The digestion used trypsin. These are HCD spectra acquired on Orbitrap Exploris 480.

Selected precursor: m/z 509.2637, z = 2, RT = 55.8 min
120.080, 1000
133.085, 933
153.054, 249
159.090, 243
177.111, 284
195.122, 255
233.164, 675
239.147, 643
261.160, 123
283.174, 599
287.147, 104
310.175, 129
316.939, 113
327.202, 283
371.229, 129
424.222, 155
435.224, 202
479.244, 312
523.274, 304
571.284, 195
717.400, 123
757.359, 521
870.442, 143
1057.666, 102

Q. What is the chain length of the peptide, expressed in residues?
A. Residues: 7.

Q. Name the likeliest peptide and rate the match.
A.
- FLWFNYK | 99%

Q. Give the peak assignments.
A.
immonium F	120.080
immonium W	159.090
a2	233.164
b2	261.160
y2	310.175
y3	424.222
y4	571.284
y5	757.359
y6	870.442

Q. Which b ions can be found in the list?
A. b2.

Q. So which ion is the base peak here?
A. The identity of the m/z 120.080 peak is immonium F: the immonium ion of phenylalanine.

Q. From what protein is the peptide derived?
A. Omega-3 fatty acid desaturase fat-1 (fat-1, Q9NEQ0), residues 371 to 377.

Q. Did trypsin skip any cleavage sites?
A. The peptide contains none.